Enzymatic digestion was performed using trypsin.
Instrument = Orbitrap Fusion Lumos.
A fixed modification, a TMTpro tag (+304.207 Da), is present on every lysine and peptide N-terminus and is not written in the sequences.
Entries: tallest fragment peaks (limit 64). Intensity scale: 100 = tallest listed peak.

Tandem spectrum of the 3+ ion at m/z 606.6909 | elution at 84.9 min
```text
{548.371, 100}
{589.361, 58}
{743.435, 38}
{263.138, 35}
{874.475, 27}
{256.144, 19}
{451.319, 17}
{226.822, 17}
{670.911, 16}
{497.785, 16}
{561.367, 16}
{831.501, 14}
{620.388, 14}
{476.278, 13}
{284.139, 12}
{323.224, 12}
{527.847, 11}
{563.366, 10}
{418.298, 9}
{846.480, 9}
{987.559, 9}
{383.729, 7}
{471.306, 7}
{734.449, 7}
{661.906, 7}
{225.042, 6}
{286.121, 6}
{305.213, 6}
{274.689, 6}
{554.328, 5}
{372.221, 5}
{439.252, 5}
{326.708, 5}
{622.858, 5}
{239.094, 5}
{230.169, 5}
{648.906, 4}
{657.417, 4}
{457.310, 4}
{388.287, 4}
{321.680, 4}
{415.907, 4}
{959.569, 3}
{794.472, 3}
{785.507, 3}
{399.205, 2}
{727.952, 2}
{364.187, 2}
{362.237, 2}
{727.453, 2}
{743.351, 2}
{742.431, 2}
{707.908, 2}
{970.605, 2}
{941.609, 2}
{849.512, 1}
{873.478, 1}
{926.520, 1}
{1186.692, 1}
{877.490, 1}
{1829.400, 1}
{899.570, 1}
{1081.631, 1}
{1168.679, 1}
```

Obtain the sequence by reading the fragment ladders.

For the precursor at m/z 606.6909 in charge state 3+, the neutral mass is 1817.051 Da.

Here is the y series, read from the C-terminus and starting from water plus a proton (19.018):
y1 451.319: +432.301 = K(+304.21)
y2 548.371: +97.052 = P
y3 734.449: +186.078 = W
y4 831.501: +97.052 = P
Last y ion to whole peptide (MH+): 986.56 = a stretch that the mass alone does not identify

Series: b; read from: N-terminus; start: a proton (1.007):
b1 362.237: +361.230 = G with the terminal +304.21
b? 476.278: +114.041 = maybe N, or G + G
b? 589.361: +113.083 = L/I
b? 743.435: +154.074 = a gap (could be G + P, in either order)
b? 874.475: +131.040 = M
b? 987.559: +113.084 = L/I

Putting the steps together: G<114.041>L<154.074>MLPWPK. This is not a full sequence. Each L may be isoleucine.

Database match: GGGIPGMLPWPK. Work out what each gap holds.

- GG: calculated 114.043, observed 114.041
- PG: calculated 154.074, observed 154.074
Its calculated mass is 1817.052 Da, and the precursor gives 1817.051.

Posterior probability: 0.99
Peak annotations:
548.371 y2
589.361 b4
743.435 b6
874.475 b7
256.144 internal-PW-CO
451.319 y1
561.367 a4
831.501 y4
476.278 b3
284.139 internal-PW
846.480 a7
987.559 b8
734.449 y3
286.121 internal-PGM
305.213 intact tag
274.689 y2²⁺
959.569 a8
399.205 internal-IPGM
362.237 b1